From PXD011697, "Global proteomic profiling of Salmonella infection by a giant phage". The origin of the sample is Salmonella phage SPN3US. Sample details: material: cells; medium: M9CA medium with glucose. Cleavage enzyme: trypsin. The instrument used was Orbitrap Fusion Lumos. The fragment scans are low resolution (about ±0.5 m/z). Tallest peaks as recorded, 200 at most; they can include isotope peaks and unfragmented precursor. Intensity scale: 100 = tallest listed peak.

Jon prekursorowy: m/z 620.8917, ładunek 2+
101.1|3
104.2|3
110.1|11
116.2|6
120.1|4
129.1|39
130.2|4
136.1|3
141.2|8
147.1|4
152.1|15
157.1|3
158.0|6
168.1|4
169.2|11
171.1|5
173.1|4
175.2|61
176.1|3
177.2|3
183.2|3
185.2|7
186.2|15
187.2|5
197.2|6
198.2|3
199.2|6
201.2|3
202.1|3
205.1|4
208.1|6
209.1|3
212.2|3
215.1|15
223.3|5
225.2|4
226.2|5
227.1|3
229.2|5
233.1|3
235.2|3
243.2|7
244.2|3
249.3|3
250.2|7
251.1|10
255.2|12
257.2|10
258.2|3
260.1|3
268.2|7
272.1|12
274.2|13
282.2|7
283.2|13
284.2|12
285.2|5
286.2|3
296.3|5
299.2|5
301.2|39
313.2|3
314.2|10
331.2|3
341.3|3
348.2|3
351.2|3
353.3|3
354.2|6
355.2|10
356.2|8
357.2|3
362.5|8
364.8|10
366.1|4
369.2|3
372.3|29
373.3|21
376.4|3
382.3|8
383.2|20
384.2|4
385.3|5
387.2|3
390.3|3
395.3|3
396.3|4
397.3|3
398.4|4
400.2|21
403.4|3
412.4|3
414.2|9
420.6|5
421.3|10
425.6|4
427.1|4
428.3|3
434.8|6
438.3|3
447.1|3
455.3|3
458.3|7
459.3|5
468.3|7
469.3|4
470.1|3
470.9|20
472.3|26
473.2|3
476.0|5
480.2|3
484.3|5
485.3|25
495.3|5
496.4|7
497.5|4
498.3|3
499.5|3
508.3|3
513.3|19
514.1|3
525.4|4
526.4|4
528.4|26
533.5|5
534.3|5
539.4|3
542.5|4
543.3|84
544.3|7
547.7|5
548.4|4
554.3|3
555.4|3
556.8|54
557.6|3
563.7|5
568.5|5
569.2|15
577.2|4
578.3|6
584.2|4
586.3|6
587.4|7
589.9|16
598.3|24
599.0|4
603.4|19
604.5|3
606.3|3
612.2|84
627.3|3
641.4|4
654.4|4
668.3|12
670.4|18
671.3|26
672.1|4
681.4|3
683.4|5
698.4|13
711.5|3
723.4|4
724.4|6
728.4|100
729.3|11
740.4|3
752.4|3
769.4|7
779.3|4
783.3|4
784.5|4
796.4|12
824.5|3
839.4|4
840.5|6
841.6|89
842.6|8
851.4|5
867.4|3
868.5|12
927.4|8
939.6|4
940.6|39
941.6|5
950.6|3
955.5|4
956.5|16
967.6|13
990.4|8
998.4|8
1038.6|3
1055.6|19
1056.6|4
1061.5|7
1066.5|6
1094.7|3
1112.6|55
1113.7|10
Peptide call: KGDVLK[Carbamidomethyl]AVVVR [highly likely]
PTMs: carbamidomethylation on K6; Error: +2.0 ppm; Share of listed intensity explained: 55%; Bond coverage: 10 of 10; Precursor neutral mass: 1239.769 Da
Peak labels: y6 = 728.4 | y7 = 841.6 | prec-H2O++ = 612.2 | y5 = 543.3 | y1 = 175.2 | y10 = 1112.6 | y10++ = 556.8 | b3 = 301.2 | y8 = 940.6 | y9++ = 528.4 | y4 = 472.3 | a5 = 485.3 | y3 = 373.3 | b4 = 400.2 | b4-NH3 = 383.2 | y8++ = 470.9 | b5 = 513.3 | y9 = 1055.6 | a6 = 670.4 | b2 = 186.2 | b6 = 698.4 | b9 = 967.6 | y2 = 274.2 | b3-H2O = 283.2 | y5++ = 272.1 | b8 = 868.5 | y6 isotope = 729.3 | b2-NH3 = 169.2 | y6++ = 364.8 | y7++ = 421.3 | y10 isotope = 1113.7 | y3-H2O = 355.2 | y2-NH3 or b5++ = 257.2 | b4-H2O = 382.3 | y7 isotope = 842.6 | y5 isotope = 544.3 | b7 = 769.4 | b5-H2O = 495.3 | y8 isotope = 941.6 | b2-H2O = 168.1 | b4-NH3 isotope = 384.2 | y9 isotope = 1056.6 | b5 isotope = 514.1 | a1 = 101.1 | y4 isotope = 473.2 | b9-NH3 = 950.6 | y10-H2O = 1094.7 | b7-NH3 = 752.4 | b6-NH3 = 681.4